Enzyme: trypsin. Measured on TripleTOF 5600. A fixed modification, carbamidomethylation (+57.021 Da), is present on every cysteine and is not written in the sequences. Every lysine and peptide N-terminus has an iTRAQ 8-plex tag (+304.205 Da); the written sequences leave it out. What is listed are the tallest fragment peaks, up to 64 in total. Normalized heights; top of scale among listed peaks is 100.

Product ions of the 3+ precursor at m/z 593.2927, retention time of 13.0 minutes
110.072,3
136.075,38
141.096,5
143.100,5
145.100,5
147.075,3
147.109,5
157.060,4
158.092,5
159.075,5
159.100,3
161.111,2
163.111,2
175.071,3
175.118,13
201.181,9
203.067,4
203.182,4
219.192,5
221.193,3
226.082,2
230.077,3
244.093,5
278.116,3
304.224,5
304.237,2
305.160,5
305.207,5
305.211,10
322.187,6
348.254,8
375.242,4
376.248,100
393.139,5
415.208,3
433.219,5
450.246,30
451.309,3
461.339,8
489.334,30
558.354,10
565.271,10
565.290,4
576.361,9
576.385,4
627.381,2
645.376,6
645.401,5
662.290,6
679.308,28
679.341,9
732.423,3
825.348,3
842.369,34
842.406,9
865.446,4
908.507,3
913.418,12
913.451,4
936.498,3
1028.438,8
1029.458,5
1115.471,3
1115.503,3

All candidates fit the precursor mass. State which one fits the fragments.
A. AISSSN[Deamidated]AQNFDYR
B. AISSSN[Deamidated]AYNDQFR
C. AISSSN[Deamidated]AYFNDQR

B, namely AISSSN[Deamidated]AYNDQFR. b and y ions matched to peaks: 10 for A, 14 for B and 11 for C.

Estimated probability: 0.99
Peaks accounted for:
- imm(Y), 136.075
- internal SS-CO, 147.075
- internal SS-H2O, 157.060
- y1-NH3, 158.092
- internal SS, 175.071
- y1, 175.118
- internal SN[Deamidated], 203.067
- internal ND, 230.077
- internal DQ, 244.093
- y2-NH3, 305.160
- intact tag, 305.211
- y2, 322.187
- a1, 348.254
- b1, 376.248
- internal YND, 393.139
- y3-NH3, 433.219
- y3, 450.246
- a2, 461.339
- b2, 489.334
- b3-H2O, 558.354
- y4, 565.271
- b3, 576.361
- b4-H2O, 645.376
- y5-NH3, 662.290
- y5, 679.308
- b5-H2O, 732.423
- y6-NH3, 825.348
- y6, 842.369
- b6, 865.446
- y7, 913.418
- b7, 936.498
- y8, 1028.438
- y9, 1115.471